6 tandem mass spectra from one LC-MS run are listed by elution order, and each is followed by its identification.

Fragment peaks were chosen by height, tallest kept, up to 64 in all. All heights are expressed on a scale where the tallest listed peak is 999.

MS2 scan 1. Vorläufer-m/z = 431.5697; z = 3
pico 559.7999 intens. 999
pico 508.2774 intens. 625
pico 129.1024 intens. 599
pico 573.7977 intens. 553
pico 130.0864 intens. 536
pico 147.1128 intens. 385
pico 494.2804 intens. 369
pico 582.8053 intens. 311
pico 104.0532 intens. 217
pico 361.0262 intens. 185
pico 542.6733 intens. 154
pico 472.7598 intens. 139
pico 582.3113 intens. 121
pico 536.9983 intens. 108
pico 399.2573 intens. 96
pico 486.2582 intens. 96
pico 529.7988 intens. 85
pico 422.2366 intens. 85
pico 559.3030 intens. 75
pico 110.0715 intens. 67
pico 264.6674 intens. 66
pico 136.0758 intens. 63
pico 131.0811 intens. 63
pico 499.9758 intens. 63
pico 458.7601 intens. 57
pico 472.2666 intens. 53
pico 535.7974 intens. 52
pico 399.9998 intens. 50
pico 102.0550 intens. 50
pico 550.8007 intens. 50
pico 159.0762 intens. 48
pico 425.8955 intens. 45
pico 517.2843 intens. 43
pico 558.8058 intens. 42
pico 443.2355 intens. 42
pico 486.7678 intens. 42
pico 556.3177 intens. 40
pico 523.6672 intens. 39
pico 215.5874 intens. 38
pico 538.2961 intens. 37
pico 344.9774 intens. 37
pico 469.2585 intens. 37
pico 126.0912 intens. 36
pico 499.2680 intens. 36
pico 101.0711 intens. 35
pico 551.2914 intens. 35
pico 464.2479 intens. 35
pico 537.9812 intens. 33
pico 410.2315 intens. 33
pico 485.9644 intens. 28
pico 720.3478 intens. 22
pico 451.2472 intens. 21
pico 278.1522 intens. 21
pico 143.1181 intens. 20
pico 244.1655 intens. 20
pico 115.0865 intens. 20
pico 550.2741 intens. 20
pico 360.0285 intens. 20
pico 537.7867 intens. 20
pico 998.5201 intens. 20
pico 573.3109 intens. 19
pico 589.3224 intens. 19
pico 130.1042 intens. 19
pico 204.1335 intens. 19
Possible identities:
  SARQIMRTAMK (prob. 99%)
Elemental formula: C52H97N19O15S2
Precursor error: +1.5 ppm
Peak identities: 508.2774 b9^2; 129.1024 y1-H2O; 573.7977 b10^2; 130.0864 y1-NH3; 147.1128 y1; 104.0532 Imm-M; 472.7598 b8^2; 422.2366 b7^2; 559.3030 y9-NH3^2; 131.0811 a2; 159.0762 b2; 425.8955 prec-NH3^3; 558.8058 y9-H2O^2; 443.2355 b4; 556.3177 b5; 499.2680 b9-H2O^2; 101.0711 Imm-Q; 464.2479 b8-NH3^2; 720.3478 y6-NH3; 278.1522 y2; 998.5201 b9-NH3; 130.1042 y1-H2O iso1

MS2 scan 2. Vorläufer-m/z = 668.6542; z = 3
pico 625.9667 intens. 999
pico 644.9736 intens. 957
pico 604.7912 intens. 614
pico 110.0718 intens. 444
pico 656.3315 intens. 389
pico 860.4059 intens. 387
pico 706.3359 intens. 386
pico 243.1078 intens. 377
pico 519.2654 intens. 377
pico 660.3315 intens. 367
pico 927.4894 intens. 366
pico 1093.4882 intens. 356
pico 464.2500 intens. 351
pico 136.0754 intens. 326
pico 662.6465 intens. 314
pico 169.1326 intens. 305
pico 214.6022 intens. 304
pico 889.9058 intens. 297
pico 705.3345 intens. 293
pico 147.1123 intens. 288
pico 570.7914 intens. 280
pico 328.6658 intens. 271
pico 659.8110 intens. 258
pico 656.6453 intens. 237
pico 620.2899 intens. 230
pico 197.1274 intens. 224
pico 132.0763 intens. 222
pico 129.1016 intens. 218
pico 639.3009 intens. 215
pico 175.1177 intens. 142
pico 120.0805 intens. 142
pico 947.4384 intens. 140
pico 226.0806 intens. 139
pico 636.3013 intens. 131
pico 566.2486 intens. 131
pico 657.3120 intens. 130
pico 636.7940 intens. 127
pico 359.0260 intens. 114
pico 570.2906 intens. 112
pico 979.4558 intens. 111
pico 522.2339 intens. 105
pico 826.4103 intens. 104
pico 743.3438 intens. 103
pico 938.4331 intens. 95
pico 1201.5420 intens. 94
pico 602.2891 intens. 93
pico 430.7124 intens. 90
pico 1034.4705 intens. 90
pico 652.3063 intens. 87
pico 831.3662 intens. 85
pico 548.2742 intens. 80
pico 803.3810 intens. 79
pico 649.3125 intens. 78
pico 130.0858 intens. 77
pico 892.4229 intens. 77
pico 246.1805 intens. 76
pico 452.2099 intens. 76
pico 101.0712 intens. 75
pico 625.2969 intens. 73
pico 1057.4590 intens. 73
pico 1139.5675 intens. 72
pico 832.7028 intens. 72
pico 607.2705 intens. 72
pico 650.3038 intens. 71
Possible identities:
  AGPGGTRSAAGSSSGFHSWAR (prob. 99%)
Elemental formula: C84H126N30O28
Precursor error: +2.5 ppm
Peak identities: 110.0718 Imm-H; 656.3315 y5; 860.4059 y7; 519.2654 y4; 662.6465 prec-H2O^3; 889.9058 y18^2; 328.6658 y5^2; 639.3009 y5-NH3; 175.1177 y1; 120.0805 Imm-F; 947.4384 y8; 826.4103 b10; 743.3438 b17^2; 938.4331 y19^2; 1201.5420 b15; 430.7124 y7^2; 1034.4705 y9; 652.3063 y13-NH3^2; 803.3810 y6; 101.0712 a2; 625.2969 y12^2

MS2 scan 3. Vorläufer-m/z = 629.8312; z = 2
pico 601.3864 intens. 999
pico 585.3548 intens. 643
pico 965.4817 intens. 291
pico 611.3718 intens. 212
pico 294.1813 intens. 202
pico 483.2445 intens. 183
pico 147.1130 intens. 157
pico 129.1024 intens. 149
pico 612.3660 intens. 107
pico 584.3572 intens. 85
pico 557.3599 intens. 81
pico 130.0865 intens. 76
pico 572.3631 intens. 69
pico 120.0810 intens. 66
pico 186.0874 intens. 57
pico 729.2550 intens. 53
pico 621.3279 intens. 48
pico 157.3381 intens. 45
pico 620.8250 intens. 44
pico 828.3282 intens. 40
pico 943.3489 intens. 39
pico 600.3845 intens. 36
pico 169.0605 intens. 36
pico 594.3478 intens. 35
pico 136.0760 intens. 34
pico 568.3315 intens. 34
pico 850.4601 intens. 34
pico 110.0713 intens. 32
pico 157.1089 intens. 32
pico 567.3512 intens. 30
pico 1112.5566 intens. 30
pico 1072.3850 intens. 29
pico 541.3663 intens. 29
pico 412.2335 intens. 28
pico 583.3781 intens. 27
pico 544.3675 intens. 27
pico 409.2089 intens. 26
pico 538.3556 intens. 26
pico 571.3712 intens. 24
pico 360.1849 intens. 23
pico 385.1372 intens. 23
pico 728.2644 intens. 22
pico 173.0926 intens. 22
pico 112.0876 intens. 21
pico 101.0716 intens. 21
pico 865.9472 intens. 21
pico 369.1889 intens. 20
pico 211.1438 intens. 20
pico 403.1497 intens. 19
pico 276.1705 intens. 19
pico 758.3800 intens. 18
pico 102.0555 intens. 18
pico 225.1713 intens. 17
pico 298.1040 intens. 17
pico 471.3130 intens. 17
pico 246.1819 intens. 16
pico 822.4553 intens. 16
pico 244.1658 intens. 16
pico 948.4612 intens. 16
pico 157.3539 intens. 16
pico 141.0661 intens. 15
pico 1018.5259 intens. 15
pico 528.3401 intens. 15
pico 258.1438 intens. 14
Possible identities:
  (+42.01)-AAARHSTLDFK (prob. 99%)
Elemental formula: C55H87N17O17
Precursor error: +1.0 ppm
Peak identities: 965.4817 b9; 294.1813 y2; 483.2445 b9^2; 147.1130 y1; 129.1024 y1-H2O; 130.0865 y1-NH3; 120.0810 Imm-F; 621.3279 prec-H2O^2 iso1; 620.8250 prec-H2O^2; 850.4601 b8; 110.0713 Imm-H; 1112.5566 b10; 412.2335 b4; 409.2089 y3; 360.1849 b7-H2O^2; 112.0876 Imm-R-NH3; 369.1889 b7^2; 276.1705 y2-H2O; 822.4553 a8; 948.4612 b9-NH3

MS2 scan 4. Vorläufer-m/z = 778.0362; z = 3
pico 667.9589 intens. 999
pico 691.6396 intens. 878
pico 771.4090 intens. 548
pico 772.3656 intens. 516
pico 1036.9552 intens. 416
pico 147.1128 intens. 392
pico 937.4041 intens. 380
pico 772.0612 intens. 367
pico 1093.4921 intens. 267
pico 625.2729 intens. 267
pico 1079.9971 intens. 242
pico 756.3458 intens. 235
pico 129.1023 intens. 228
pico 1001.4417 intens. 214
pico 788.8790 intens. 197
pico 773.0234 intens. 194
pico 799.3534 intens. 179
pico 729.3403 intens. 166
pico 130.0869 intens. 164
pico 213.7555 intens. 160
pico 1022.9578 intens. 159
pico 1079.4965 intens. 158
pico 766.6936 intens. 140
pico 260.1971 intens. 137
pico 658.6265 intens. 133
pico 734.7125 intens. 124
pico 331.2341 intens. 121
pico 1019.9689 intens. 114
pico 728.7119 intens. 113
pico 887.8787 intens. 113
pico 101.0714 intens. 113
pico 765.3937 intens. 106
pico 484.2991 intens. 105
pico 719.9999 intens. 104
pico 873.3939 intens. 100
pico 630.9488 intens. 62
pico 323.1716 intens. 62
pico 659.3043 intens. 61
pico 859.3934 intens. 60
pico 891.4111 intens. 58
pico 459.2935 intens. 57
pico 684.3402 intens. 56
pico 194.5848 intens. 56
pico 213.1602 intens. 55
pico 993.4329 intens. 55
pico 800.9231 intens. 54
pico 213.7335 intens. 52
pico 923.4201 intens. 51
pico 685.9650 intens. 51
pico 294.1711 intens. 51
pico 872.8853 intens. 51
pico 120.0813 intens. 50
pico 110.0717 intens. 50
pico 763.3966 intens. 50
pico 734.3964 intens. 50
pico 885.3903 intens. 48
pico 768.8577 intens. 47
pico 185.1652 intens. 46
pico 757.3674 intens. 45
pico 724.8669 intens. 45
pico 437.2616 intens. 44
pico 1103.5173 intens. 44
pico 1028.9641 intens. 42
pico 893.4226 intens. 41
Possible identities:
  HRAFEDEMSGRSGHFEQAIK (prob. 90%)
Elemental formula: C99H150N32O32S
Precursor error: +2.3 ppm
Peak identities: 772.3656 prec-NH3^3; 1036.9552 b18^2; 147.1128 y1; 937.4041 b16^2; 1093.4921 b19^2; 756.3458 b6; 129.1023 y1-H2O; 1001.4417 b17^2; 788.8790 y14^2; 799.3534 b14^2; 130.0869 y1-NH3; 260.1971 y2; 331.2341 y3; 1019.9689 y18^2; 101.0714 Imm-Q; 873.3939 b15^2 iso1; 459.2935 y4; 294.1711 b2; 872.8853 b15^2; 120.0813 Imm-F; 110.0717 Imm-H; 885.3903 b7

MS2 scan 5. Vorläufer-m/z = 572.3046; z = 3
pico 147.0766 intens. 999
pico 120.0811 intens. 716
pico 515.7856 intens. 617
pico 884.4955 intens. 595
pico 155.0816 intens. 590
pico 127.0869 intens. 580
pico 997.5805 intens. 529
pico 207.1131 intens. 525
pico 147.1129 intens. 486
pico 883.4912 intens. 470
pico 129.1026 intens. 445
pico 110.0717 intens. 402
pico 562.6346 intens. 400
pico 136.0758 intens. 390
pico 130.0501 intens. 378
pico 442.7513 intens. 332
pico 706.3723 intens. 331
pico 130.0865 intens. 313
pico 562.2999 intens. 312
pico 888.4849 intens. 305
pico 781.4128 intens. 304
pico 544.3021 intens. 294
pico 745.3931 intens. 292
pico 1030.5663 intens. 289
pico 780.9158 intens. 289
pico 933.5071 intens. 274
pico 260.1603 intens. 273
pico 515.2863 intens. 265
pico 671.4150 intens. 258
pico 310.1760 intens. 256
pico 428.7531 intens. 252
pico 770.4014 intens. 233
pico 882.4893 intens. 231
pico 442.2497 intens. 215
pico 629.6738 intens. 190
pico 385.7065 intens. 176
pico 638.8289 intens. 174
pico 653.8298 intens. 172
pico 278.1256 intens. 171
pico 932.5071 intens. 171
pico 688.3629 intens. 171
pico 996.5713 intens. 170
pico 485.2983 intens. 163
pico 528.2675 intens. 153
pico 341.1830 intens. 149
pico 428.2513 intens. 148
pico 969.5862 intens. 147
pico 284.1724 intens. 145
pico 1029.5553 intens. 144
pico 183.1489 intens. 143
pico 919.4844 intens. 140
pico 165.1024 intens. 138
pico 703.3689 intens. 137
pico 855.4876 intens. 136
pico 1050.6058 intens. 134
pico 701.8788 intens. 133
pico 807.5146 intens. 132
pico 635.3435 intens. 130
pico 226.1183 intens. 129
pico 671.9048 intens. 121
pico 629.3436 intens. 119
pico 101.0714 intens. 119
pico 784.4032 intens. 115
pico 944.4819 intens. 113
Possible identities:
  GPASGGTHGGEPLLSLHK (prob. 90%)
Elemental formula: C74H119N23O24
Precursor error: +7.1 ppm
Peak identities: 155.0816 b2; 127.0869 a2; 147.1129 y1; 129.1026 y1-H2O; 110.0717 Imm-H; 130.0865 y1-NH3; 781.4128 y16^2 iso1; 745.3931 y15^2; 780.9158 y16^2; 284.1724 y2; 1050.6058 y10; 701.8788 y14^2; 807.5146 y7; 226.1183 b3

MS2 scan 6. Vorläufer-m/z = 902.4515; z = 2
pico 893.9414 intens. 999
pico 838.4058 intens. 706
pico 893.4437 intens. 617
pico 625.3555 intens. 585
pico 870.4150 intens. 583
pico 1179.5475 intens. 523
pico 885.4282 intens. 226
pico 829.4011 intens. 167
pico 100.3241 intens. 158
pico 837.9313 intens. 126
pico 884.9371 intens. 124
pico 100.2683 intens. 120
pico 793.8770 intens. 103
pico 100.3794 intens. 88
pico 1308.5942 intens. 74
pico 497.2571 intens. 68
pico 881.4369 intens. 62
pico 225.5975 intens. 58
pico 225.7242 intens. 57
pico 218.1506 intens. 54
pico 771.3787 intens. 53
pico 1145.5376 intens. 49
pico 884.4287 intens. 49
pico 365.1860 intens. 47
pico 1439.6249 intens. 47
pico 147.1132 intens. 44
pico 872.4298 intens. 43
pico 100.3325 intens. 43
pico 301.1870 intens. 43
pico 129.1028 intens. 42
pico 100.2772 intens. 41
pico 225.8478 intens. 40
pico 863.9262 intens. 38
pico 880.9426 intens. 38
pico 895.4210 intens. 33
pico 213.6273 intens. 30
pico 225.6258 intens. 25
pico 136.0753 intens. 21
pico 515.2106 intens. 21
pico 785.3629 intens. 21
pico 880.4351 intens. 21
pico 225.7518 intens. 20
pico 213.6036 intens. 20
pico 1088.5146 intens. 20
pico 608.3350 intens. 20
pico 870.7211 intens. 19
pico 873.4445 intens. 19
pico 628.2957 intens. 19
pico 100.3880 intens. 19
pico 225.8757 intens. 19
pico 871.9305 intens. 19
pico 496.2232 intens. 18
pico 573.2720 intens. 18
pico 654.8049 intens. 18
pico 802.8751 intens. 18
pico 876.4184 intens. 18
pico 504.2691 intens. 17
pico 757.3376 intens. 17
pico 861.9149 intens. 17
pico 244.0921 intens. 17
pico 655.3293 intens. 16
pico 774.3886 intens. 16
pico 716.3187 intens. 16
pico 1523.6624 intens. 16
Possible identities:
  ENFSCLTRLDHNRAK (prob. 90%)
Elemental formula: C75H122N26O24S
Precursor error: +2.1 ppm
Peak identities: 893.9414 prec-NH3^2; 893.4437 prec-H2O^2; 625.3555 y5; 1179.5475 b10; 829.4011 b14^2; 837.9313 y14^2; 793.8770 b13^2; 218.1506 y2; 147.1132 y1; 129.1028 y1-H2O; 785.3629 b13-NH3^2; 608.3350 y5-NH3; 244.0921 b2

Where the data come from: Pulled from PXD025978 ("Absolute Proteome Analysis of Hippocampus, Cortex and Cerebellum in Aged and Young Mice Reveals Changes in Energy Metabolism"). Biological source: Mus musculus. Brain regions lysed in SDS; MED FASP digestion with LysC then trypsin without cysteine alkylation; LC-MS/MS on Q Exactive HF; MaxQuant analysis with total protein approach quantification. Sample conditions: strain: C57BL/10J; extract: SDS lysate, MED FASP LysC and trypsin digest. Proteins were subjected to digestion with trypsin. Spectra from Q Exactive HF, fragmentation method HCD.